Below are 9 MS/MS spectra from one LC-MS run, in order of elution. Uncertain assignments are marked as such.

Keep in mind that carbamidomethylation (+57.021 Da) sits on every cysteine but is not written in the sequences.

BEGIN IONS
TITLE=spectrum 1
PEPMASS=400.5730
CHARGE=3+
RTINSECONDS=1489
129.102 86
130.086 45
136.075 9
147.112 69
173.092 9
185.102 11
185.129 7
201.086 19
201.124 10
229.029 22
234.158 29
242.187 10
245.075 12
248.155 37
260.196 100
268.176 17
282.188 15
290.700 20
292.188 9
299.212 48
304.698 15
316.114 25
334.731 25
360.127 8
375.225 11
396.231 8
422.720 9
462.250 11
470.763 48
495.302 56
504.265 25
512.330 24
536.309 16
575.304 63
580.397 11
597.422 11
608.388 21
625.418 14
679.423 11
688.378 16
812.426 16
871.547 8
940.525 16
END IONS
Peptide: KRVQLAEDLK
Assignment confidence: 0.99
Cleavages seen: 7 of 9
Species: Homo sapiens
Marked peaks: 147.112 (y1), 260.196 (y2), 375.225 (y3), 504.265 (y4), 575.304 (y5), 688.378 (y6), 536.309 (y9^2+), 512.330 (b4), 625.418 (b5), 940.525 (b8), 470.763 (b8^2+), 129.102 (y1-H2O), 130.086 (y1-NH3), 242.187 (y2-H2O), 268.176 (b2-NH3), 495.302 (b4-NH3), 248.155 (b4-NH3^2+), 608.388 (b5-NH3), 304.698 (b5-NH3^2+), 679.423 (b6-NH3), 462.250 (b8-NH3^2+), 597.422 (a5), 173.092 (int. AE-CO), 185.129 (int. LA), 201.086 (int. AE), 245.075 (int. ED), 316.114 (int. AED)

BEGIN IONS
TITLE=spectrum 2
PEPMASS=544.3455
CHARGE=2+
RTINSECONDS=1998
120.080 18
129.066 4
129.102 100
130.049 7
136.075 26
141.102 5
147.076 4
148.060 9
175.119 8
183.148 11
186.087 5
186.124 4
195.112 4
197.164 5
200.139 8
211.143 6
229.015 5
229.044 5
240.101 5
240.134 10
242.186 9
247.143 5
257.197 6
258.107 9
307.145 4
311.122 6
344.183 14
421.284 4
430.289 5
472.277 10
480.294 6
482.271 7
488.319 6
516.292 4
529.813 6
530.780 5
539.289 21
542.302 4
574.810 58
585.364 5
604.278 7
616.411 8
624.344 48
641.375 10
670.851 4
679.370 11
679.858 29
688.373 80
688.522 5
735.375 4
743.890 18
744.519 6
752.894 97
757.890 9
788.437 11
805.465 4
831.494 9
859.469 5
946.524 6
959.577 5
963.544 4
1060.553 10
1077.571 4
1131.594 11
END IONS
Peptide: KKFVIKPID
Assignment confidence: 0.90
Cleavages seen: 6 of 8
Marked peaks: 344.183 (y3), 472.277 (y4), 585.364 (y5), 831.494 (y7), 959.577 (y8), 480.294 (y8^2+), 257.197 (b2), 616.411 (b5), 744.519 (b6), 421.284 (b7^2+), 120.080 (Imm-F)

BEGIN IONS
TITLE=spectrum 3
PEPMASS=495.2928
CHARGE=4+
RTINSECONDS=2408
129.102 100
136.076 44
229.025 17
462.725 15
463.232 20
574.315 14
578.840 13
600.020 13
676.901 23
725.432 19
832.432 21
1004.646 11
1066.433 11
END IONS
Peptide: KGETLPPVGVNRNRIKVT
Assignment confidence: 0.60
Marked peaks: 578.840 (y10^2+), 676.901 (y12^2+), 725.432 (y13^2+)

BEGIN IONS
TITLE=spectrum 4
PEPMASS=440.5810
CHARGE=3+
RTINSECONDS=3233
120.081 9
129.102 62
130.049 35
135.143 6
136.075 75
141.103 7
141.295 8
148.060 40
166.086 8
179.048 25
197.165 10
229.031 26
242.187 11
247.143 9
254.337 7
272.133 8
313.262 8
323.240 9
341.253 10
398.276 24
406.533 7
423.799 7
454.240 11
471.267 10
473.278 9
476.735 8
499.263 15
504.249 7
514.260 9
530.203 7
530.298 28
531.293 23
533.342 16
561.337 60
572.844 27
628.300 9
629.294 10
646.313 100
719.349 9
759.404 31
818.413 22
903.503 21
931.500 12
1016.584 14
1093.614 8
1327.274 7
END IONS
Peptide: KLVGYLDRNLE
Assignment confidence: 0.99
Cleavages seen: 8 of 10
Species: Homo sapiens
Marked peaks: 148.060 (y1), 646.313 (y5), 759.404 (y6), 242.187 (b2), 341.253 (b3), 398.276 (b4), 561.337 (b5), 473.278 (b8^2+), 530.298 (b9^2+), 130.049 (y1-H2O), 514.260 (y4-NH3), 628.300 (y5-H2O), 323.240 (b3-H2O), 313.262 (a3), 533.342 (a5), 272.133 (int. DR), 499.263 (int. LDRN), 136.075 (Imm-Y)

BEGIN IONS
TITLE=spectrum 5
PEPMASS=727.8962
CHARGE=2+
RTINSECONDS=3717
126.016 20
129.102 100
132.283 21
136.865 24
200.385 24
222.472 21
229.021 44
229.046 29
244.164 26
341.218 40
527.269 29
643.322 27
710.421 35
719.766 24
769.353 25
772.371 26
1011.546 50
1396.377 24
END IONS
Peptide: KESVPEFPLSPPK
Assignment confidence: 0.90
Cleavages seen: 3 of 12
Species: Homo sapiens
Marked peaks: 244.164 (y2), 341.218 (y3), 1011.546 (y9), 129.102 (y1-H2O)

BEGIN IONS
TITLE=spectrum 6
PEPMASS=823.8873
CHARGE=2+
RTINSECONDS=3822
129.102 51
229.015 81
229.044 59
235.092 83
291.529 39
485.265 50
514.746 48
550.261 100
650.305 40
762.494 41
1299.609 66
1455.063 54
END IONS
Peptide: KQDLPNAM(ox)NAAEITD
Assignment confidence: 0.90
Cleavages seen: 5 of 14
Marked peaks: 235.092 (y2), 485.265 (b4), 514.746 (b9^2+), 550.261 (b10^2+), 1299.609 (b12), 650.305 (b12^2+)

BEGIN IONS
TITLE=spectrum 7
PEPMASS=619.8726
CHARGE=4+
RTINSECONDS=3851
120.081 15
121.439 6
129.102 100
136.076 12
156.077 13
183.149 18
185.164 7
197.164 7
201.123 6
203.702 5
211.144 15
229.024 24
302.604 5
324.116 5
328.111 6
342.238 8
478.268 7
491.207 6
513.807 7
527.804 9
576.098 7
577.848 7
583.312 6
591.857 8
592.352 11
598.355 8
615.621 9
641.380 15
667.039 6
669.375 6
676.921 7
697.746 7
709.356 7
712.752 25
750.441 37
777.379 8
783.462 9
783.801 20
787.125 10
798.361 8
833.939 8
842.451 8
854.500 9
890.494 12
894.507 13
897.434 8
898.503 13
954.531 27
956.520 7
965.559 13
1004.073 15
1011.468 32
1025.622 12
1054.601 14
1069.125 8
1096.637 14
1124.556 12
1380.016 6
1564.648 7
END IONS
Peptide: KVISSANRAVVGVVAGGGRIDKPIL
Assignment confidence: 0.90
Cleavages seen: 10 of 24
Species: Homo sapiens
Marked peaks: 342.238 (y3), 1025.622 (y10), 1096.637 (y11), 598.355 (y12^2+), 712.752 (y22^3+), 750.441 (y23^3+), 513.807 (b10^2+), 591.857 (b12^2+), 641.380 (b13^2+), 783.462 (b17^2+), 1004.073 (b21^2+), 211.144 (b2-NH3), 615.621 (prec-NH3^4+)

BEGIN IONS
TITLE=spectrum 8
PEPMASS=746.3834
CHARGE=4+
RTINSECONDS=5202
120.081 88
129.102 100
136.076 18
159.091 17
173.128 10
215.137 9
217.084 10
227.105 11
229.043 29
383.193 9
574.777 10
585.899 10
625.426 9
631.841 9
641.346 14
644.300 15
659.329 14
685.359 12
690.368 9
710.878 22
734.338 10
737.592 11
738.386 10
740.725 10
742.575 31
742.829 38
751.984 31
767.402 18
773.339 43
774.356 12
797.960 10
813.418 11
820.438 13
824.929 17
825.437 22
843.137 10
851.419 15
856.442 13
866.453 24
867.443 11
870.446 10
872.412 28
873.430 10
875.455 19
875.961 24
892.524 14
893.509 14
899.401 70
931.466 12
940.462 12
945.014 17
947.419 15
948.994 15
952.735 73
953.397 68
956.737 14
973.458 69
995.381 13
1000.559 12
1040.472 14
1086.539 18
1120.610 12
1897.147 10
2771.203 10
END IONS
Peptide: KQPLGDPERQATVLDTFLTVERPQED
Assignment confidence: 0.90
Cleavages seen: 8 of 25
Species: Homo sapiens
Marked peaks: 644.300 (y5), 773.339 (y6), 872.412 (y7), 973.458 (y8), 1086.539 (y9), 710.878 (b13^2+), 824.929 (b15^2+), 875.455 (b16^2+), 948.994 (b17^2+), 659.329 (y11-NH3^2+), 873.430 (y15-NH3^2+), 120.081 (b2-H2O^2+), 866.453 (b16-H2O^2+), 383.193 (int. PLGD), 825.437 (b15^2+ isotope), 875.961 (b16^2+ isotope)

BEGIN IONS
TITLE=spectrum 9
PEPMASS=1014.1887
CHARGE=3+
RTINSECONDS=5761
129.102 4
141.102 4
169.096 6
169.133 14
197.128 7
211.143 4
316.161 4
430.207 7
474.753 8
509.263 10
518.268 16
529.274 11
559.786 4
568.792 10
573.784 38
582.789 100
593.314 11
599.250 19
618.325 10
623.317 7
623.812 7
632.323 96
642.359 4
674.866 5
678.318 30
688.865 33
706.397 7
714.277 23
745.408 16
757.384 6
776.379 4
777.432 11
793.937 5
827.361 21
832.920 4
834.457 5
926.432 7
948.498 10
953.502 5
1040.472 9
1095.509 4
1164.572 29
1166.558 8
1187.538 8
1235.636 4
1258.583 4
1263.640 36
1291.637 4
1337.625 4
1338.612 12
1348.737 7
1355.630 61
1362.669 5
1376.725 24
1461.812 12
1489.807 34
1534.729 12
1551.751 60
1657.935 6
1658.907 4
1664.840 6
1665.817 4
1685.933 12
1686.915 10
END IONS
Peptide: KRMFESENKILSKEGVIHFLELYET
Assignment confidence: 0.55
Marked peaks: 1164.572 (y9), 582.789 (y9^2+), 1664.840 (y14), 832.920 (y14^2+), 1263.640 (b10), 632.323 (b10^2+), 1376.725 (b11), 688.865 (b11^2+), 573.784 (y9-H2O^2+), 623.317 (b10-H2O^2+), 623.812 (b10-NH3^2+), 1348.737 (a11)

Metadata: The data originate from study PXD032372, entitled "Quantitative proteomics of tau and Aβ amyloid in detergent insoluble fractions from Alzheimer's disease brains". Taxonomy: Homo sapiens. Sarkosyl-insoluble pellets from frontal cortex of Alzheimer's disease brains were analysed by quantitative proteomics to measure amyloid-beta and tau peptides and their modifications. All runs are from AD brains; there is no control group. The sample: material: frontal cortex; clinical group: Alzheimer's disease. Enzyme used for proteolysis: Lys-N. Spectra from Orbitrap Eclipse, fragmentation method HCD.